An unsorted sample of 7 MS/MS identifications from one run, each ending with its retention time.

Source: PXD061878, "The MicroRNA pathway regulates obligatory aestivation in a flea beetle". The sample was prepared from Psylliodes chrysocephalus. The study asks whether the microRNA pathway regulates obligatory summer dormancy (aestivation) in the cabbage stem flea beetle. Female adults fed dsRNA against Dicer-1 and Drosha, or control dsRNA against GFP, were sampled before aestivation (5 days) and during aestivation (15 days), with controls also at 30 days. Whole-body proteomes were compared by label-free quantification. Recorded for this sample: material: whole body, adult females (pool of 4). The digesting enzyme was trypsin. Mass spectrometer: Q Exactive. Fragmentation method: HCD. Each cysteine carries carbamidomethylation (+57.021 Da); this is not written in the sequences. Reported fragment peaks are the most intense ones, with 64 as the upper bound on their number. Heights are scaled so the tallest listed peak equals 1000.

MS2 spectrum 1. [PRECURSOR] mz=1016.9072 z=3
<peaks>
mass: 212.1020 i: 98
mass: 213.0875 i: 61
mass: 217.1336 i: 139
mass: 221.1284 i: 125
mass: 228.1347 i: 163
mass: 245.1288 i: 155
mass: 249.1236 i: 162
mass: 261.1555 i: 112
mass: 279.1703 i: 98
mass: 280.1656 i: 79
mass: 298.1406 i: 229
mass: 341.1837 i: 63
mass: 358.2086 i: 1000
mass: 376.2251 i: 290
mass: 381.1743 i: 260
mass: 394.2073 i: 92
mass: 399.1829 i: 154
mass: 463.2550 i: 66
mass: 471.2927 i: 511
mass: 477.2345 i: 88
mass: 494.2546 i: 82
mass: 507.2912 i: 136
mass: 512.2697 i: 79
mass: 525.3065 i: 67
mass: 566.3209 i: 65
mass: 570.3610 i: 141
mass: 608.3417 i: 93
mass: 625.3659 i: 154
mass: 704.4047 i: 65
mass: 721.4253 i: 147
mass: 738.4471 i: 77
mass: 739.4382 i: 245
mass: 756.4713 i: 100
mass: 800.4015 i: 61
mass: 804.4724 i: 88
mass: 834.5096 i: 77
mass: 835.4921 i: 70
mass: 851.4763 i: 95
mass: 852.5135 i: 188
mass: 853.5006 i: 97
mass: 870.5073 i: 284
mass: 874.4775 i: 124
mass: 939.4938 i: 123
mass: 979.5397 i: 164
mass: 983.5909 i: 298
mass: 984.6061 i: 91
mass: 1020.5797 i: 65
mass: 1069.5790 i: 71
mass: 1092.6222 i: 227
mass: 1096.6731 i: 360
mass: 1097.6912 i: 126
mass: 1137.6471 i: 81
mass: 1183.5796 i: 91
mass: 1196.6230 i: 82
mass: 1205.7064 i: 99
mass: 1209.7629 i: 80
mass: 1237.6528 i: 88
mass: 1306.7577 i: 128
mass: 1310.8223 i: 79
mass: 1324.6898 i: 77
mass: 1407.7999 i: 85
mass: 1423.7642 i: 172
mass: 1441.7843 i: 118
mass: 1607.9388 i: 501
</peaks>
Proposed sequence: LNPSITILGCSVSVPAETILLNSVVLPNK
Estimated confidence: firm
Ion assignments: 358.2086 [y(3)]; 471.2927 [y(4)]; 1607.9388 [y(15)]; 1096.6731 [y(10)]; 983.5909 [y(9)]; 870.5073 [y(8)]; 739.4382 [b(7)]; 298.1406 [int. PAE]; 852.5135 [b(8)]; 1423.7642 [b(14)-H2O]; 228.1347 [b(2)]; 721.4253 [b(7)-H2O]; 570.3610 [y(5)]; 507.2912 [b(5)-H2O]; 1441.7843 [b(14)]; 261.1555 [y(2)]; 756.4713 [y(7)]; 212.1020 [int. NP]; 608.3417 [b(6)-H2O]; 394.2073 [b(4)-H2O]; 804.4724 [y(15)++]; 1237.6528 [b(12)-H2O]; 1209.7629 [y(11)]; 1310.8223 [y(12)]; 512.2697 [int. PAETI]; 738.4471 [y(7)-H2O]; 1324.6898 [b(13)-H2O]; 834.5096 [b(8)-H2O]; 1069.5790 [b(10)]; 835.4921 [b(8)-NH3]; 525.3065 [b(5)]; 341.1837 [y(3)-NH3]
tR = 88.4 min

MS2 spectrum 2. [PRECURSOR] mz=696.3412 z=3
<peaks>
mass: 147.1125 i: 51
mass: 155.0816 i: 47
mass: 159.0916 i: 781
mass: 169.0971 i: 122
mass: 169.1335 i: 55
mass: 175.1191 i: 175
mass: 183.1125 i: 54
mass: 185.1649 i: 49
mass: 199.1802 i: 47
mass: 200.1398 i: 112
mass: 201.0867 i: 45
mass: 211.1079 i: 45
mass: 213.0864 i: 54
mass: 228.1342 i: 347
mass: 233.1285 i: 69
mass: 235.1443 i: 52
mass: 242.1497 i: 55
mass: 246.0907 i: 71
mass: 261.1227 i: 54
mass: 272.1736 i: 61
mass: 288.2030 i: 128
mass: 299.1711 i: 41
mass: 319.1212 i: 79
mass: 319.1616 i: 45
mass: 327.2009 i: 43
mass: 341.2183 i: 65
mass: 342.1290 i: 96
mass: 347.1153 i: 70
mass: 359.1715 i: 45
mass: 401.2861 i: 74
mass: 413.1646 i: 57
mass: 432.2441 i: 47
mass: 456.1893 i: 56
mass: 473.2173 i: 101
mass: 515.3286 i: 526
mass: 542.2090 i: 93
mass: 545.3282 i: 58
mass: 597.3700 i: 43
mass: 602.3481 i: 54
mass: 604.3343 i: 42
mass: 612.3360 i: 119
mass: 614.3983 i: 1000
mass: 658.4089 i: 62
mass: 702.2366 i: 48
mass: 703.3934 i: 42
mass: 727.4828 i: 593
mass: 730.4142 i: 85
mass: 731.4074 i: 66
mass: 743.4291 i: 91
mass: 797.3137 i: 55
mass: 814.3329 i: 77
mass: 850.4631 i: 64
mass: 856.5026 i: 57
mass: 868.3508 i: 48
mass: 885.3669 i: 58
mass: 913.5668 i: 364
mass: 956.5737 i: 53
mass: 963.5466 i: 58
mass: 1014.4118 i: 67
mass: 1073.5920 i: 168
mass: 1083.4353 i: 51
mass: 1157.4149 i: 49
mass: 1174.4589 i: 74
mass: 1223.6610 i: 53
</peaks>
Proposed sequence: LNMNPDEAECWIVNLIR
Estimated confidence: firm
Ion assignments: 614.3983 [y(5)]; 159.0916 [W immonium]; 727.4828 [y(6)]; 515.3286 [y(4)]; 913.5668 [y(7)]; 228.1342 [b(2)]; 175.1191 [y(1)]; 1073.5920 [y(8)]; 288.2030 [y(2)]; 200.1398 [a(2)]; 473.2173 [b(4)]; 342.1290 [int. PDE]; 542.2090 [int. PDEAE]; 319.1212 [int. CW-CO]; 814.3329 [b(7)]; 401.2861 [y(3)]; 1174.4589 [b(10)]; 246.0907 [int. NM]; 347.1153 [int. CW]; 1014.4118 [b(9)]; 341.2183 [int. NLI]; 885.3669 [b(8)]; 413.1646 [int. PDEA]; 456.1893 [b(4)-NH3]; 797.3137 [b(7)-NH3]; 213.0864 [int. PD]; 1157.4149 [b(10)-NH3]; 868.3508 [b(8)-NH3]; 702.2366 [int. PDEAEC]; 359.1715 [b(3)]; 201.0867 [int. EA]; 211.1079 [b(2)-NH3]; 597.3700 [y(5)-NH3]; 327.2009 [int. IVN]
tR = 84.0 min

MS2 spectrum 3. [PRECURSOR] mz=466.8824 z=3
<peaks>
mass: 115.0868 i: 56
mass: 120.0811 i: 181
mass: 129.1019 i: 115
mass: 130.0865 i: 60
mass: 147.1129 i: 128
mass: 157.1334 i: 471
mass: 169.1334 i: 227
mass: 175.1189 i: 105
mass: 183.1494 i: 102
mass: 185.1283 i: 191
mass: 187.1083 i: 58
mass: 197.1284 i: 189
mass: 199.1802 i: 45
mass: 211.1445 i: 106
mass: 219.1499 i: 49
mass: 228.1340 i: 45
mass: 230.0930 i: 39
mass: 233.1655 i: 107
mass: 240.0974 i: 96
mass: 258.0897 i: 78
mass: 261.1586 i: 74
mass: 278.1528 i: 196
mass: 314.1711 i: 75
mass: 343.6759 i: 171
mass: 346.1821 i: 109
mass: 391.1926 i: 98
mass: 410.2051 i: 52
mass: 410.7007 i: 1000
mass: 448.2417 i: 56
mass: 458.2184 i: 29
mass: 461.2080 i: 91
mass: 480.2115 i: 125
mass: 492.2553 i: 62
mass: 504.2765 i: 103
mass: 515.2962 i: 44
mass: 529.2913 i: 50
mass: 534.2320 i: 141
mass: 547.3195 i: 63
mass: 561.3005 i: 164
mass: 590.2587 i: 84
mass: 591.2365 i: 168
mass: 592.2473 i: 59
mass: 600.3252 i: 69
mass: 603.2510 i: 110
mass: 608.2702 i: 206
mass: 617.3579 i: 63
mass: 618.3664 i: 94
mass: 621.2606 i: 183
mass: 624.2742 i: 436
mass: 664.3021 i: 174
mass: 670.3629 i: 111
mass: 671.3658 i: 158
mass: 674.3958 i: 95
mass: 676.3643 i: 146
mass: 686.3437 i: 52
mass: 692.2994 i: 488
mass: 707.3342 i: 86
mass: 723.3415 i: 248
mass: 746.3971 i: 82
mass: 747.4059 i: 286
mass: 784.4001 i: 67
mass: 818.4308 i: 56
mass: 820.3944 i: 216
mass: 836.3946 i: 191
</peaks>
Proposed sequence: RFDDSAVQSDMK
Estimated confidence: firm
Ion assignments: 692.2994 [b(6)]; 608.2702 [y(5)]; 278.1528 [y(2)]; 621.2606 [b(5)]; 120.0811 [F immonium]; 664.3021 [a(6)]; 534.2320 [b(4)]; 147.1129 [y(1)]; 480.2115 [y(4)]; 129.1019 [y(1)-H2O]; 603.2510 [b(5)-H2O]; 461.2080 [prec-NH3+++]; 707.3342 [y(6)]; 590.2587 [y(5)-H2O]; 130.0865 [y(1)-NH3]
Probably co-isolated: IPVYDGNR/2 at m/z 467.24, with 175.1189 [y(1)]; 211.1445 [b(2)]; 346.1821 [y(3)]; 624.2742 [y(5)]; 723.3415 [y(6)]; 820.3944 [y(7)]
tR = 20.2 min

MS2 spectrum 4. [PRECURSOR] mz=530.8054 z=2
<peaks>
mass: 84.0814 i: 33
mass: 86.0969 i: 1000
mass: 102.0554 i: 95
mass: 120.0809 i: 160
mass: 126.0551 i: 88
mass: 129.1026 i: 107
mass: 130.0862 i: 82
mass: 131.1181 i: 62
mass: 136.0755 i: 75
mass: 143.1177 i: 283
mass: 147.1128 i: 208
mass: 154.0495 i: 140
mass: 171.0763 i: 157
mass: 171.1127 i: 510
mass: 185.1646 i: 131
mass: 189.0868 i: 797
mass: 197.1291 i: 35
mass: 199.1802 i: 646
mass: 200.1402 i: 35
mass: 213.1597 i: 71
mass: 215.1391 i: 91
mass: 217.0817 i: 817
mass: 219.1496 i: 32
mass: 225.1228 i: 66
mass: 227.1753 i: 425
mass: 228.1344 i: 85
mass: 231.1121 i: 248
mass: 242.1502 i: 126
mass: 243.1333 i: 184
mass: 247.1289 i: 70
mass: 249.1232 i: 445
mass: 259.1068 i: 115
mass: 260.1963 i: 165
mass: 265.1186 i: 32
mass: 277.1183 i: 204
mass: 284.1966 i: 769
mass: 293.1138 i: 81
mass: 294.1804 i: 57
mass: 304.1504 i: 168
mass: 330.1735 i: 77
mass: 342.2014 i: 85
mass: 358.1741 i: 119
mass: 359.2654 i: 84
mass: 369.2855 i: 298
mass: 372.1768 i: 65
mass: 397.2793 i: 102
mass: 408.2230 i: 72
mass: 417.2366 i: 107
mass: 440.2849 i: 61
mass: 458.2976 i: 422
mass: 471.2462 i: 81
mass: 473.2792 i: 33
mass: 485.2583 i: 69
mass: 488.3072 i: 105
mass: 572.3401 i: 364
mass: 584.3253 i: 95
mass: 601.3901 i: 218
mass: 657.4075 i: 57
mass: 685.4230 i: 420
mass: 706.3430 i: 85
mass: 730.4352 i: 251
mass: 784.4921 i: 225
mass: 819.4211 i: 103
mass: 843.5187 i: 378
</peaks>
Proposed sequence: EFVINPTIK
Estimated confidence: firm
Ion assignments: 86.0969 [L/I immonium]; 249.1232 [a(2)]; 458.2976 [y(4)]; 685.4230 [y(6)]; 572.3401 [y(5)]; 784.4921 [y(7)]; 147.1128 [y(1)]; 277.1183 [b(2)]; 260.1963 [y(2)]; 120.0809 [F immonium]; 358.1741 [b(3)-H2O]; 259.1068 [b(2)-H2O]; 129.1026 [y(1)-H2O]; 102.0554 [a(1)]; 130.0862 [y(1)-NH3]; 440.2849 [y(4)-H2O]; 84.0814 [K-NH3 immonium]
tR = 41.2 min

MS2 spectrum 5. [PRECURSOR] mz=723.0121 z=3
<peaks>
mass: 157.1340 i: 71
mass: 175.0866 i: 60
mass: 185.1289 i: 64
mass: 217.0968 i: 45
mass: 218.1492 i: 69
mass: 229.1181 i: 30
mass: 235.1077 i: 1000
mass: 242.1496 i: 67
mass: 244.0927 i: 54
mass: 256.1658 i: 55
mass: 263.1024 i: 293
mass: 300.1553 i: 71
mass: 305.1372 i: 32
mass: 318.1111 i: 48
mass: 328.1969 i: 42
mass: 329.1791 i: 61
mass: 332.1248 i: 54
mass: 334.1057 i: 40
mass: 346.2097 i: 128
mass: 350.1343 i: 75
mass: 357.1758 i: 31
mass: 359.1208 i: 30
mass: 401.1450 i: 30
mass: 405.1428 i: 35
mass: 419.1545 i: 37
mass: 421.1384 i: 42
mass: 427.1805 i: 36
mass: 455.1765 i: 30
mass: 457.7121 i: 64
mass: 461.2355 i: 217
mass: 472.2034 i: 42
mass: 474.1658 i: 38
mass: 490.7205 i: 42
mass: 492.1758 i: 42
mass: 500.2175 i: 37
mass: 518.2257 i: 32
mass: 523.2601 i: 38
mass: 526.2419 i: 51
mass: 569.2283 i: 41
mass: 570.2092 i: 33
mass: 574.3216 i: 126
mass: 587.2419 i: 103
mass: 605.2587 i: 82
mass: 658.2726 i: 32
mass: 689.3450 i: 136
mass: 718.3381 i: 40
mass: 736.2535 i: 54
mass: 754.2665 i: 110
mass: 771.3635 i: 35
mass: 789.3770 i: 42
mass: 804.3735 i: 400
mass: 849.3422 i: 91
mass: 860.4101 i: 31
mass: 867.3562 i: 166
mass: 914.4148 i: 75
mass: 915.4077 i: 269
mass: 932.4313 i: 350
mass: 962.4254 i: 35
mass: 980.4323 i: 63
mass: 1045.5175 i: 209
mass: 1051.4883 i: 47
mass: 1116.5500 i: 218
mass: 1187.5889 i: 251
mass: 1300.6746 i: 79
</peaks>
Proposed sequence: DFSSMDALIAAIQDDIDQAK
Estimated confidence: firm
Ion assignments: 235.1077 [a(2)]; 804.3735 [y(7)]; 932.4313 [y(8)]; 263.1024 [b(2)]; 915.4077 [y(8)-NH3]; 1187.5889 [y(11)]; 1116.5500 [y(10)]; 461.2355 [y(4)]; 1045.5175 [y(9)]; 867.3562 [b(8)]; 689.3450 [y(6)]; 346.2097 [y(3)]; 574.3216 [y(5)]; 754.2665 [b(7)]; 849.3422 [b(8)-H2O]; 1300.6746 [y(12)]; 914.4148 [y(8)-H2O]; 350.1343 [b(3)]; 300.1553 [int. DAL]; 157.1340 [int. AL-CO]; 218.1492 [y(2)]; 242.1496 [int. IQ]; 457.7121 [y(8)-H2O++]; 185.1289 [int. AL]; 980.4323 [b(9)]; 329.1791 [y(3)-NH3]; 256.1658 [int. IAA]; 244.0927 [int. QD]; 736.2535 [b(7)-H2O]; 332.1248 [b(3)-H2O]; 318.1111 [int. MDA]; 1051.4883 [b(10)]; 328.1969 [y(3)-H2O]; 421.1384 [int. SSMD]; 472.2034 [int. IQDD]; 334.1057 [int. SMD]; 523.2601 [y(9)++]; 419.1545 [b(4)-H2O]; 962.4254 [b(9)-H2O]; 405.1428 [int. SMDA]; 357.1758 [int. IQD]; 229.1181 [int. DI]; 359.1208 [int. QDD]
tR = 94.4 min

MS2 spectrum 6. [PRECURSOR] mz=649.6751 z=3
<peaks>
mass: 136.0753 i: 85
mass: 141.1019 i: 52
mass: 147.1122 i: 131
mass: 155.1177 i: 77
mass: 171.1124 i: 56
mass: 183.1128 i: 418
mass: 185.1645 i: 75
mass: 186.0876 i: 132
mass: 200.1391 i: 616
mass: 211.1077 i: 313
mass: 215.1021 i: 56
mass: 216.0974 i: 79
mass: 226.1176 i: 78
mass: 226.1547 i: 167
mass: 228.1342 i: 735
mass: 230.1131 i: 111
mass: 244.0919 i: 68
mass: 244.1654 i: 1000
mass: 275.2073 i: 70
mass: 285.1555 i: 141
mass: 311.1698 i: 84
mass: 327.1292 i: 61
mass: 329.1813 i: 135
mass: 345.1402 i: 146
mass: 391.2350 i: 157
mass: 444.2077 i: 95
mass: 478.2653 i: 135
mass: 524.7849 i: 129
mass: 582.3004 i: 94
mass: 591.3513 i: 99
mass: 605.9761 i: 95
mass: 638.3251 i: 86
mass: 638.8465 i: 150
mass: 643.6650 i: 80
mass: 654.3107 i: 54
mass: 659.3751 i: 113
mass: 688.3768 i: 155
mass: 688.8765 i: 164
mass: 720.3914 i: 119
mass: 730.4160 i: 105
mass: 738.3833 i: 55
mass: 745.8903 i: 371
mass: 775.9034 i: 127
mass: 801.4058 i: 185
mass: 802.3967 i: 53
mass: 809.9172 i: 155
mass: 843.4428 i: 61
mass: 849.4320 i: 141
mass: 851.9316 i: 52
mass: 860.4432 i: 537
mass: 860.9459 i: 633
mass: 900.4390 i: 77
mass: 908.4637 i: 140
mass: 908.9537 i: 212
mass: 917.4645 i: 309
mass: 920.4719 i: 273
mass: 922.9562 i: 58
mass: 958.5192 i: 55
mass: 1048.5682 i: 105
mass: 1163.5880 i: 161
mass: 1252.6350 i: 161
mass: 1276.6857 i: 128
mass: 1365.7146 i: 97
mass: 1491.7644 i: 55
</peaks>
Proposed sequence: LNTQDVLDKAEELSFPK
Estimated confidence: firm
Ion assignments: 244.1654 [y(2)]; 228.1342 [b(2)]; 860.9459 [y(15)++ isotope]; 200.1391 [a(2)]; 860.4432 [y(15)++]; 745.8903 [y(13)++]; 211.1077 [b(2)-NH3]; 917.4645 [y(16)++]; 920.4719 [y(8)]; 908.9537 [y(16)-NH3++]; 801.4058 [y(14)-NH3++]; 226.1547 [y(2)-H2O]; 688.8765 [y(12)++ isotope]; 1163.5880 [y(10)]; 391.2350 [y(3)]; 688.3768 [y(12)++]; 809.9172 [y(14)++]; 638.8465 [y(11)++]; 345.1402 [int. TQD]; 849.4320 [y(7)]; 908.4637 [y(16)-H2O++]; 329.1813 [b(3)]; 478.2653 [y(4)]; 147.1122 [y(1)]; 524.7849 [y(9)++]; 1276.6857 [y(11)]; 720.3914 [y(6)]; 230.1131 [int. TQ]; 1048.5682 [y(9)]; 591.3513 [y(5)]; 444.2077 [int. TQDV]; 582.3004 [y(10)++]; 311.1698 [b(3)-H2O]; 643.6650 [prec-H2O+++]; 216.0974 [int. NT]; 244.0919 [int. QD]; 327.1292 [int. TQD-H2O]; 215.1021 [int. DV]; 654.3107 [b(6)-NH3]; 851.9316 [y(15)-NH3++]
tR = 61.4 min

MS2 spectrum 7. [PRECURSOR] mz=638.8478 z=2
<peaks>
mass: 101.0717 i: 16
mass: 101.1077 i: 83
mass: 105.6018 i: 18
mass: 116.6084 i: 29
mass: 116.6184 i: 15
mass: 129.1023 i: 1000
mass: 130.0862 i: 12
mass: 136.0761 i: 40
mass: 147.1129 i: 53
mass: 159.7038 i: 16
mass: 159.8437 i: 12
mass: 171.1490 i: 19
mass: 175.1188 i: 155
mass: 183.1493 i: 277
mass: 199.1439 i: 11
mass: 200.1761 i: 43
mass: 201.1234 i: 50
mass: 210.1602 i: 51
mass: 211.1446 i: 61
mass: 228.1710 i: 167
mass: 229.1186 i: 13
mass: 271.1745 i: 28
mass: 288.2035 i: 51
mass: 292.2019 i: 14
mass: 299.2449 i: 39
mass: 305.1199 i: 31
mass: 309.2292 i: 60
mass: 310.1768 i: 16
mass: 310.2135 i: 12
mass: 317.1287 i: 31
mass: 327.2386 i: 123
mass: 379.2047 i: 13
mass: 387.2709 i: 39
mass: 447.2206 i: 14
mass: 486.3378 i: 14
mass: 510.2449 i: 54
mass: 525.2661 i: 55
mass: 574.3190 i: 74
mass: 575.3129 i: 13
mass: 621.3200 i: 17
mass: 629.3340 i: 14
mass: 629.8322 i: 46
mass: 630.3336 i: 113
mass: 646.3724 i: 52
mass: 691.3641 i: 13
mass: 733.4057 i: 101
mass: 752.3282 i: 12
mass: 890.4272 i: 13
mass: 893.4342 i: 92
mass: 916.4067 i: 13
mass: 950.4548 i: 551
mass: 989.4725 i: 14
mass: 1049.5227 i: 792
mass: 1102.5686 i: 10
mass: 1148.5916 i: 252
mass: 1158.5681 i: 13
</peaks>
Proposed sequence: KVVGCSCVVIR
Estimated confidence: firm
Ion assignments: 1049.5227 [y(9)]; 950.4548 [y(8)]; 1148.5916 [y(10)]; 228.1710 [b(2)]; 175.1188 [y(1)]; 327.2386 [b(3)]; 630.3336 [prec-NH3++]; 733.4057 [y(6)]; 893.4342 [y(7)]; 101.1077 [a(1)]; 211.1446 [b(2)-NH3]; 309.2292 [b(3)-H2O]; 525.2661 [y(9)++]; 646.3724 [y(5)]; 288.2035 [y(2)]; 210.1602 [b(2)-H2O]; 200.1761 [a(2)]; 387.2709 [y(3)]; 299.2449 [a(3)]; 317.1287 [int. VGC]; 271.1745 [y(2)-NH3]; 171.1490 [int. VV-CO]; 486.3378 [y(4)]; 447.2206 [y(7)++]; 890.4272 [b(8)]; 310.2135 [b(3)-NH3]; 199.1439 [int. VV]; 1102.5686 [b(10)]
tR = 19.7 min